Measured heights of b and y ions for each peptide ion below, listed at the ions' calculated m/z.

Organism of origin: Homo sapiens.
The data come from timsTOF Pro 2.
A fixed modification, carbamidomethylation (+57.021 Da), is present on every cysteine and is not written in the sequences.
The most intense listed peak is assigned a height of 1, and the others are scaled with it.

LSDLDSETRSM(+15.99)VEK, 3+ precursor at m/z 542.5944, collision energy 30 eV
[276.16, 0.51] (y2)
[316.15, 0.96] (b3)
[433.72, 0.75] (y7^2)
[541.76, 0.70] (y9^2)
[544.26, 0.13] (b5)
[599.27, 1.00] (y10^2)
[609.29, 0.16] (y5)
[626.28, 0.20] (b11^2)
[655.82, 0.71] (y11^2)
[713.33, 0.65] (y12^2)
[756.85, 0.79] (y13^2)
[866.44, 0.28] (y7)
[995.48, 0.13] (y8)
[1082.51, 0.26] (y9)
[1197.54, 0.28] (y10)

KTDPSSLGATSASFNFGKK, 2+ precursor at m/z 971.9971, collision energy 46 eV
[345.18, 0.65] (b3)
[529.26, 0.31] (b5)
[616.29, 0.51] (b6)
[729.38, 0.42] (b7)
[827.44, 0.36] (y7)
[857.44, 0.72] (b9)
[958.48, 0.49] (b10)
[1214.62, 1.00] (y12)
[1327.70, 0.55] (y13)

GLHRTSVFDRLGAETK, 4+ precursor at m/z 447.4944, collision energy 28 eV
[248.16, 0.58] (y2)
[448.24, 0.81] (y4)
[449.75, 0.80] (b8^2)
[505.26, 0.36] (y5)
[518.77, 0.72] (y9^2)
[568.31, 0.59] (y10^2)
[585.31, 0.52] (b10^2)
[611.82, 0.61] (y11^2)
[652.35, 0.42] (b6)
[662.35, 1.00] (y12^2)
[670.37, 0.46] (b12^2)
[751.42, 0.17] (b7)
[770.40, 0.53] (b14^2)
[889.47, 0.27] (y8)
[898.49, 0.26] (b8)
[1013.52, 0.42] (b9)
[1169.62, 0.28] (b10)

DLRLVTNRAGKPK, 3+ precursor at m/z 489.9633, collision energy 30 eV
[244.17, 0.18] (y2)
[385.22, 0.17] (b3)
[429.28, 0.18] (y4)
[484.79, 0.19] (b8^2)
[485.79, 0.26] (y9^2)
[498.30, 0.19] (b4)
[500.32, 0.15] (y5)
[542.34, 0.12] (y10^2)
[597.37, 0.23] (b5)
[612.86, 1.00] (b11^2)
[661.39, 0.15] (b12^2)
[698.42, 0.11] (b6)
[812.46, 0.30] (b7)
[871.51, 0.20] (y8)
[968.56, 0.18] (b8)
[970.58, 0.11] (y9)

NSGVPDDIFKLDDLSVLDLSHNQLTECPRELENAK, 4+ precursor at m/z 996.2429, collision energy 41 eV
[259.10, 1.00] (b3)
[358.17, 0.79] (b4)
[570.25, 0.86] (b6)
[765.38, 0.42] (b14^2)
[808.89, 0.70] (b15^2)
[963.46, 0.54] (y16^2)
[1077.52, 0.64] (y18^2)
[1134.06, 0.24] (y19^2)
[1183.59, 0.50] (y20^2)
[1227.11, 0.50] (y21^2)

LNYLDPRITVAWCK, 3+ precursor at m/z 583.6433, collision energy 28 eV
[228.13, 0.07] (b2)
[307.14, 0.12] (y2)
[391.20, 0.11] (b3)
[493.22, 0.07] (y3)
[504.28, 0.08] (b4)
[517.28, 0.06] (y8^2)
[543.80, 0.07] (b9^2)
[564.26, 0.05] (y4)
[565.81, 1.00] (y9^2)
[619.31, 0.14] (b5)
[623.32, 0.11] (y10^2)
[663.33, 0.04] (y5)
[679.87, 0.27] (y11^2)
[761.40, 0.42] (y12^2)
[764.38, 0.02] (y6)
[801.91, 0.08] (b13^2)
[818.42, 0.16] (y13^2)
[872.46, 0.05] (b7)
[877.46, 0.04] (y7)
[1130.61, 0.03] (y9)
[1185.66, 0.02] (b10)
[1245.64, 0.05] (y10)
[1358.72, 0.01] (y11)
[1442.78, 0.02] (b12)